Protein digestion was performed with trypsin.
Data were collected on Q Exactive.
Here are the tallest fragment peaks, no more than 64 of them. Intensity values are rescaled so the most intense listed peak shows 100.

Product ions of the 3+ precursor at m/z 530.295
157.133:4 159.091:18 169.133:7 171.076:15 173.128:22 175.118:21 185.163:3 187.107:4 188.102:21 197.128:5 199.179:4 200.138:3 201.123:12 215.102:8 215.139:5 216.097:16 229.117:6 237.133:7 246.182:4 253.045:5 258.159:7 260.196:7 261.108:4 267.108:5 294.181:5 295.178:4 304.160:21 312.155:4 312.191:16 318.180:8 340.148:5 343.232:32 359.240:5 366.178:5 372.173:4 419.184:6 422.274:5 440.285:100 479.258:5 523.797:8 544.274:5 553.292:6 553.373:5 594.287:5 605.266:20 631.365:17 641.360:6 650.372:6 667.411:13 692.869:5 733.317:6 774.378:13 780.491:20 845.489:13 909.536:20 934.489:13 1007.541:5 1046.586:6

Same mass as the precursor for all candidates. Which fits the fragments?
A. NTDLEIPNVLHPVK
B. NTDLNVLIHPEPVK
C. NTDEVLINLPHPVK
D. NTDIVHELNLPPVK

Candidate D, NTDIVHELNLPPVK. Count of matched b and y ions: 3 for A, 3 for B, 3 for C and 10 for D.

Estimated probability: 99%
Assigned peaks: {"a2": 188.102, "b2": 216.097, "y2": 246.182, "int. PPV": 294.181, "y3": 343.232, "int. VHE": 366.178, "y4-H2O": 422.274, "y4": 440.285, "int. IVHE": 479.258, "y9++": 523.797, "y5": 553.373, "y6": 667.411, "y7": 780.491, "y8": 909.536, "y9": 1046.586}